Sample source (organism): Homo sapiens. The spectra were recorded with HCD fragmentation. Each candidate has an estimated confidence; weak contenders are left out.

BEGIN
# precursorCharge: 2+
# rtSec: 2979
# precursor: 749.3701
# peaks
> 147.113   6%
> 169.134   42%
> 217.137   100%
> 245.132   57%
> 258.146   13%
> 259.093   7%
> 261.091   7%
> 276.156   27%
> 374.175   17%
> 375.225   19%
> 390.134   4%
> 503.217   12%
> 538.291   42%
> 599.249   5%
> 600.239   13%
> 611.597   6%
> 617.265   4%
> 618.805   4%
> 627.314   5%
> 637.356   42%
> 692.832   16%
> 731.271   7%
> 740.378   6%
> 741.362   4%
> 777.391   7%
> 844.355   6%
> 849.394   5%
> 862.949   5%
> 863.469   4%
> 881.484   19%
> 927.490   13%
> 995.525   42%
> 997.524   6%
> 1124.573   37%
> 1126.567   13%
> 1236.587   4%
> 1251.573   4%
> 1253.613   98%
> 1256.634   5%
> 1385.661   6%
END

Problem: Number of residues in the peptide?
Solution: The peptide has 12 residues.

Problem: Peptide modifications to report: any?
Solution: Modifications to report: none.

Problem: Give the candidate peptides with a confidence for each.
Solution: LMEENMIVYVEK
Reliability: very strong, 99%

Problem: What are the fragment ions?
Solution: 147.113 is y1; 217.137 is a2; 245.132 is b2; 258.146 is y2-H2O; 259.093 is internal EE; 261.091 is internal ME; 276.156 is y2; 374.175 is b3; 375.225 is y3; 390.134 is internal MEE; 503.217 is b4; 538.291 is y4; 599.249 is b5-H2O; 600.239 is b5-NH3; 617.265 is b5; 627.314 is y10^2; 637.356 is y5; 692.832 is y11^2; 731.271 is b6-NH3; 844.355 is b7-NH3; 863.469 is y7-H2O; 881.484 is y7; 995.525 is y8; 1124.573 is y9; 1236.587 is y10-NH3; 1253.613 is y10

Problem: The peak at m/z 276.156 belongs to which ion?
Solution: m/z 276.156: y2, the last 2 residues (EK), charge 1+.